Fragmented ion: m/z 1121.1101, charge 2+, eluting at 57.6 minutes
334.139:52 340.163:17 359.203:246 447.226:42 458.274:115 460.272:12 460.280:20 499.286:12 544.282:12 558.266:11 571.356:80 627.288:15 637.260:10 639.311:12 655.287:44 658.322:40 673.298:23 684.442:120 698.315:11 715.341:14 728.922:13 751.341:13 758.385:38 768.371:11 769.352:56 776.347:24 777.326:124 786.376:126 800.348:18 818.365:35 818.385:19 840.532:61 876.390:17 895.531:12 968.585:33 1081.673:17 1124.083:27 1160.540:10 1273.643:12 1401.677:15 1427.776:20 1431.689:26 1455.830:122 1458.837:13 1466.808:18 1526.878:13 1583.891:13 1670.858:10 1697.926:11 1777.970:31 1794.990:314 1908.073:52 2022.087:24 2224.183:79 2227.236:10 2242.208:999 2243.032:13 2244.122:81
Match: AFDLPNGAPYNLQGVIIVPSR
Confidence in the match: confident
Precursor mass error: +4.6 ppm
Cleavages seen: 13 of 20
Stretches of unproven order: A1-D3, P9-N11, G14-V15, P19-R21
Labelled peaks:
  359.203 y_3
  458.274 y_4
  571.356 y_5
  684.442 y_6
  840.532 y_8
  968.585 y_9
  1081.673 y_10
  1455.830 y_13
  1526.878 y_14
  1583.891 y_15
  1697.926 y_16
  1794.990 y_17
  1908.073 y_18
  334.139 b_3
  447.226 b_4
  544.282 b_5
  658.322 b_6
  715.341 b_7
  786.376 b_8
  1160.540 b_11
  1273.643 b_12
  1401.677 b_13
  1670.858 b_16
  1777.970 y_17-NH3
  698.315 b_7-NH3
  768.371 b_8-H2O
  769.352 b_8-NH3
  758.385 a_8
  340.163 PNGA internal

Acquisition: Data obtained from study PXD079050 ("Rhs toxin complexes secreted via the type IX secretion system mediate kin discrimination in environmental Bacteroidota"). Organism of origin: Chryseobacterium nematophagum. Conditions of this sample: material: culture supernatant (secreted proteins); genotype: wild type; time: overnight culture; extract: TCA precipitation. The digest was prepared with trypsin. Instrument for these spectra: timsTOF HT.